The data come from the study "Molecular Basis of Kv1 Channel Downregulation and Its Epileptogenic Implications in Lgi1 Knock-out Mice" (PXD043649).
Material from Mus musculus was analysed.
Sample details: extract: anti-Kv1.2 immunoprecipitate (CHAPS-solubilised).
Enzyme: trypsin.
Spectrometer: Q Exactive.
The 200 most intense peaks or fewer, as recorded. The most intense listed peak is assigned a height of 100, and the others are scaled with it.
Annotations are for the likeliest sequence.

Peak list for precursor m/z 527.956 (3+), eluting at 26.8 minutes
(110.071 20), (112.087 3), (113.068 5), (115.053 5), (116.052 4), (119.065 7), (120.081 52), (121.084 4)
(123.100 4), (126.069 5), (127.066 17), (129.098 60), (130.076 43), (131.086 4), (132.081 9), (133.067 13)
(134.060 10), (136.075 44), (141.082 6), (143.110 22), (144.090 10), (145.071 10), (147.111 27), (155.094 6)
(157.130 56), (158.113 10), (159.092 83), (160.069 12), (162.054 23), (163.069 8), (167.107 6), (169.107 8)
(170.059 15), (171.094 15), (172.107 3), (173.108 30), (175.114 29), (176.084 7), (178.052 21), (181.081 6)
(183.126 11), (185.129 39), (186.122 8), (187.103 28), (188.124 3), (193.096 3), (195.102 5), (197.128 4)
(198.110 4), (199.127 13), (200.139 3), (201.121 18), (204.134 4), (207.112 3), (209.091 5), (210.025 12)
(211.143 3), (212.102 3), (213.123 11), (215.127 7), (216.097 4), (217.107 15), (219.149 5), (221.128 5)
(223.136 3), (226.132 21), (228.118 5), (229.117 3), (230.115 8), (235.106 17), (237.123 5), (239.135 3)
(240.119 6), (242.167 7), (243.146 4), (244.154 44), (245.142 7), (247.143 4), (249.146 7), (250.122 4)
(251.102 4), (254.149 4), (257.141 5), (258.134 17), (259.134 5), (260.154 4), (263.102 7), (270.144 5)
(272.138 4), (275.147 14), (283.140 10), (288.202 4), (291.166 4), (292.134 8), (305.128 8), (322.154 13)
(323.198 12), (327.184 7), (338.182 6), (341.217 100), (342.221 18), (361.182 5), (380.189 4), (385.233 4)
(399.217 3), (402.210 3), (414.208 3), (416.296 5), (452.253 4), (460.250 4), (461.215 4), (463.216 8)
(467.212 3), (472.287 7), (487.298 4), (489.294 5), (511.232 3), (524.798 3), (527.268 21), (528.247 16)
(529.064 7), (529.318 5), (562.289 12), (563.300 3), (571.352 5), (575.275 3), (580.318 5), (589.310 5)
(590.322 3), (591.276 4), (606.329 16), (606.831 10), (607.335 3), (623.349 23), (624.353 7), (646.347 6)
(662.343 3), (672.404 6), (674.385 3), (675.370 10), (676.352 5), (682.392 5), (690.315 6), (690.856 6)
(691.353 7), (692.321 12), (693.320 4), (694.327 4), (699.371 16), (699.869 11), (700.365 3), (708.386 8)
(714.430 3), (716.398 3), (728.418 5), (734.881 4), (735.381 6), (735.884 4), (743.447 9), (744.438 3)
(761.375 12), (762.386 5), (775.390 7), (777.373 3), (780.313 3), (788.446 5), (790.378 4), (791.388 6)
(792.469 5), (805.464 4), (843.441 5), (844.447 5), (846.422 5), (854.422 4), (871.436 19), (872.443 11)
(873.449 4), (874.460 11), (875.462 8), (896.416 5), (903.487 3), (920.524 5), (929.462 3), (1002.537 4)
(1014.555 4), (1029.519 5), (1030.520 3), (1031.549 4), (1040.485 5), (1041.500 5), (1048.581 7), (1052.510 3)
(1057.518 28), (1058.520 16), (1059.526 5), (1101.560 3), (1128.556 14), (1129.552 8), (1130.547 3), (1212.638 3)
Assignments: y1 (147.111) | y3 (341.217) | y6 (623.349) | y10++ (606.329) | y11++ (699.371) | y12++ (734.881) | b2 (185.129) | b5 (646.347) | y4-NH3 (452.253) | y8-NH3++ (460.250) | y11-NH3++ (690.856) | internal PGQ (283.140) | internal PGQP (380.189) | internal FQQK[+57.0215] (589.310) | imm(F) (120.081) | imm(W) (159.092) | imm(F) iso1 (121.084) | y3 iso1 (342.221) | y10++ iso1 (606.831) | y10++ iso2 (607.335) | y6 iso1 (624.353) | y11-NH3++ iso1 (691.353) | y11++ iso1 (699.869) | y11++ iso2 (700.365) | y12++ iso1 (735.381) | y12++ iso2 (735.884)
Ranked matches:
1. LAWFQQK[+57.0215]PGQPPK (confidence 55%)
Precursor neutral mass: 1580.846 Da